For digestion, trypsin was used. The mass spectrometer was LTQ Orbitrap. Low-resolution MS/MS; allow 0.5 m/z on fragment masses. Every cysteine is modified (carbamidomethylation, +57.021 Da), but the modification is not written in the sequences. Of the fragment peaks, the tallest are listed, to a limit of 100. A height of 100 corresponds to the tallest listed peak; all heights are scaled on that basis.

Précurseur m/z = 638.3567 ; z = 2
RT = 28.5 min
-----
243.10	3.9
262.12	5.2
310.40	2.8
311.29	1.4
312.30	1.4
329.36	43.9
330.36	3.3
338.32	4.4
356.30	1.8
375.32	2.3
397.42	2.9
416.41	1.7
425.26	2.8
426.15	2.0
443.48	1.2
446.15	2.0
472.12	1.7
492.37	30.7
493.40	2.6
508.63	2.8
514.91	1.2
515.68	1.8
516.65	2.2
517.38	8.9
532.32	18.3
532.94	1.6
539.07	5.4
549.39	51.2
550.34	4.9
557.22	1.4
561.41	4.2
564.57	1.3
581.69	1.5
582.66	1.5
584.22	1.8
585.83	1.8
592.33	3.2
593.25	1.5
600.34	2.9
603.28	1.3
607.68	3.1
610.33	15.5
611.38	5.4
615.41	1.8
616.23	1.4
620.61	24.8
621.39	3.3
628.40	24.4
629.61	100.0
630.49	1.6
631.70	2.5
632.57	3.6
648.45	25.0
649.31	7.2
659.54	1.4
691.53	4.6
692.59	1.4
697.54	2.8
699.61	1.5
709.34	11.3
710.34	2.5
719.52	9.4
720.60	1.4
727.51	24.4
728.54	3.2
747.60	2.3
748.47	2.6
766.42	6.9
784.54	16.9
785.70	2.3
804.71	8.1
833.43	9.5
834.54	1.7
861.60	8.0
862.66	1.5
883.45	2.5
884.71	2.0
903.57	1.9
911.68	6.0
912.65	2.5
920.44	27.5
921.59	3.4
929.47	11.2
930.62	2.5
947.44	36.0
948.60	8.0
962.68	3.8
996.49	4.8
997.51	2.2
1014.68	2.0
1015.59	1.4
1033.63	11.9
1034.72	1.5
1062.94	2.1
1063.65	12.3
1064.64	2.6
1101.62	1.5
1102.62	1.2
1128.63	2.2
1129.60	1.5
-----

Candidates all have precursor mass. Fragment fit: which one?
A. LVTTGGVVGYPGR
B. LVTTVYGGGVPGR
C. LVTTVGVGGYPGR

Answer: A (LVTTGGVVGYPGR).

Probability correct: 99%
Marked peaks: p-H2O^2+ = 629.61 | y5 = 549.39 | y3 = 329.36 | b10 = 947.44 | y4 = 492.37 | y6 = 648.45 | b7 = 628.40 | b8 = 727.51 | y5-NH3 or y11^2+ = 532.32 | b9 = 784.54 | y11 = 1063.65 | y8 = 804.71 | b10 isotope = 948.60 | y9 = 861.60 | y6 isotope = 649.31 | y5 isotope = 550.34 | y10 = 962.68 | b8 isotope = 728.54 | b4-H2O = 397.42 | y11 isotope = 1064.64 | y4 isotope = 493.40 | b9 isotope = 785.70 | y7 = 747.60 | y9 isotope = 862.66